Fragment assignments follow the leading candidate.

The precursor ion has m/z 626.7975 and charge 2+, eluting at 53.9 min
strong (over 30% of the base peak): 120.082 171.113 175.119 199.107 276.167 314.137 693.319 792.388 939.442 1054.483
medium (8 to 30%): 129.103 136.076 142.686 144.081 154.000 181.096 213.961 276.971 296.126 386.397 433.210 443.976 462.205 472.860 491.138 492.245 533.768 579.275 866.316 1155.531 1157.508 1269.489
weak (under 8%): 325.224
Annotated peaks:
- y1, 175.119
- y2, 276.167
- y4, 492.245
- y5, 579.275
- y6, 693.319
- y7, 792.388
- y9, 1054.483
- y10, 1155.531
- b2, 199.107
- b3, 314.137
- b2-H2O, 181.096
- b3-H2O, 296.126
- a2, 171.113
- imm F, 120.082
Proposed peptide: PTDFVNSSETR
How sure: firm, 99%
Mods: none
Chemical formula: C52H81N15O21
Backbone bonds with an ion: 9 of 10
From protein: CLIP-associating protein 1 (CLASP1, Q7Z460)
Neutral mass: 1251.580 Da

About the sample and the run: Species: Homo sapiens. Conditions of this sample: method: Q Exactive, LC-MS/MS. How were the ions fragmented? By HCD.